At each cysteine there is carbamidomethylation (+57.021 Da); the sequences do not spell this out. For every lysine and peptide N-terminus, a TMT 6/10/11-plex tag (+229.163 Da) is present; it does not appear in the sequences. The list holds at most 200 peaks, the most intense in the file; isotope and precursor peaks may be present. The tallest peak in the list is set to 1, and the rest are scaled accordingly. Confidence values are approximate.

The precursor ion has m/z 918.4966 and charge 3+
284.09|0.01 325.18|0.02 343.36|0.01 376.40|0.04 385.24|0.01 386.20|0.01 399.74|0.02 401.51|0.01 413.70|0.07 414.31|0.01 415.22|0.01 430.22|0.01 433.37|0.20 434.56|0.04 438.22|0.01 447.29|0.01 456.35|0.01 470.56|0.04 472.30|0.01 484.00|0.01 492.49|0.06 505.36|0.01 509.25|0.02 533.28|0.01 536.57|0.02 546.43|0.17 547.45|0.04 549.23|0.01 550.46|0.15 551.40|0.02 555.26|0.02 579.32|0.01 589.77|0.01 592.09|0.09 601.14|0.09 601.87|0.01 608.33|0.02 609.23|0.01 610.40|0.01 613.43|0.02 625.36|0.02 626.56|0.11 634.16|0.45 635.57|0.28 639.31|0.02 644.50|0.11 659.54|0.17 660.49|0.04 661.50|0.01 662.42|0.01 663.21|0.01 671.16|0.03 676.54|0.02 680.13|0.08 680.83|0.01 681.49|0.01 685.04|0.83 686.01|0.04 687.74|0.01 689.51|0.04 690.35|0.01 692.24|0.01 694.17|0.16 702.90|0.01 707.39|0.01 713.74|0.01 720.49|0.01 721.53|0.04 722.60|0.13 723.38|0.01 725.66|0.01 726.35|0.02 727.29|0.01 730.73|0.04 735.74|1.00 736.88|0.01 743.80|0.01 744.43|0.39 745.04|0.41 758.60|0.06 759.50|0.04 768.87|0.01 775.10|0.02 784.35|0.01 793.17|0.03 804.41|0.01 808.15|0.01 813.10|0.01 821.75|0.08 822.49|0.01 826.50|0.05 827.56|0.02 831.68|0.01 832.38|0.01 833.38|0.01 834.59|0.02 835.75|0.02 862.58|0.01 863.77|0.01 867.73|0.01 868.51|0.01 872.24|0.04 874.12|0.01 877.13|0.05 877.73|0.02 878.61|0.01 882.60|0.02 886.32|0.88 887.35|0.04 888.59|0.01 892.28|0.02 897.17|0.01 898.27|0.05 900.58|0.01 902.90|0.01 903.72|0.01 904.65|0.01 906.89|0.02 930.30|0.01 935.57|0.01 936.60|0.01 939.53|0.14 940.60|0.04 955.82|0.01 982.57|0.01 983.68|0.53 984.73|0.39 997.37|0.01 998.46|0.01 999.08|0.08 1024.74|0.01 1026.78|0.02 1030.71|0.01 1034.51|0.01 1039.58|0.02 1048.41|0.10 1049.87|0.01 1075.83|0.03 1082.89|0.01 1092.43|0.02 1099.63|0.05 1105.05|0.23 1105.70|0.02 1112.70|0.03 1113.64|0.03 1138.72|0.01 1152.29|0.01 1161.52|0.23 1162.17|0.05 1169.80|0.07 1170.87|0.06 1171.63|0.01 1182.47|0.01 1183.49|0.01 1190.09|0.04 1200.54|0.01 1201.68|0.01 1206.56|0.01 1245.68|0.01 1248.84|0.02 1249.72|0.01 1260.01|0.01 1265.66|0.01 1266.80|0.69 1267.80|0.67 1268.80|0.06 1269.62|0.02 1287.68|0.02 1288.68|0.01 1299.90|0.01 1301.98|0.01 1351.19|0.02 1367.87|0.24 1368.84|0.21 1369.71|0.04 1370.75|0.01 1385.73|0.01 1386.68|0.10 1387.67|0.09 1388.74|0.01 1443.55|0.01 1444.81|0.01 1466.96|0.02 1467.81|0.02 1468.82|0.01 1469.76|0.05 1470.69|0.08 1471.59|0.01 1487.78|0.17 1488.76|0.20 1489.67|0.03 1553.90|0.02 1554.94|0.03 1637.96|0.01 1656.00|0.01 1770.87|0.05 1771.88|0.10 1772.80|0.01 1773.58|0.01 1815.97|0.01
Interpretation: IEGCHICTSVTPGEPQVLLGK (almost certain, 99%)
PTMs: only the fixed ones
Formula: C114[13C]8H203N29[15N]2O36S2
Error: +0.8 ppm
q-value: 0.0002
Taxon: Homo sapiens
Residues whose order the peaks leave open: I1-C4, P15-Q16
Labelled peaks: 376.40 y1, 413.70 b5++, 433.37 y2, 434.56 y2 M+1, 492.49 y7++, 546.43 y3, 547.45 y3 M+1, 550.46 b7++, 601.14 b8++, 634.16 y10++, 635.57 b9-H2O++, 644.50 b9++, 659.54 y4, 660.49 y4 M+1, 689.51 b4, 690.35 b4 M+1, 694.17 b10++, 744.43 b11++, 758.60 y5, 793.17 b12++, 826.50 b5, 827.56 b5 M+1, 886.32 b14++, 939.53 b6, 940.60 b6 M+1, 983.68 y7, 984.73 y7 M+1, 1048.41 b17++, 1099.63 b7, 1105.05 b18++, 1112.70 y8, 1161.52 b19++, 1169.80 y9, 1170.87 y9 M+1, 1266.80 y10, 1267.80 y10 M+1, 1287.68 b9, 1288.68 b9 M+1, 1367.87 y11, 1368.84 y11 M+1, 1386.68 b10, 1387.67 b10 M+1, 1469.76 b11-H2O, 1487.78 b11, 1770.87 b14

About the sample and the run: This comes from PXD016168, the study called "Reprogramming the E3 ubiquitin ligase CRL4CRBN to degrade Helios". The specimen is from Homo sapiens. Experimental condition: run type: fraction series; strain: Jurkat; material: cells; health: T-cell acute lymphoblastic leukemia cell line; time: 4 hours; tmt channels: vehicle (DMSO) x3, ALV1 1 µM, ALV2 1 µM; fraction: 15. Enzyme used for proteolysis: trypsin. MS/MS on Orbitrap Fusion Lumos, fragmentation by CID. Fragments were measured at unit resolution, so match them within 0.5 m/z.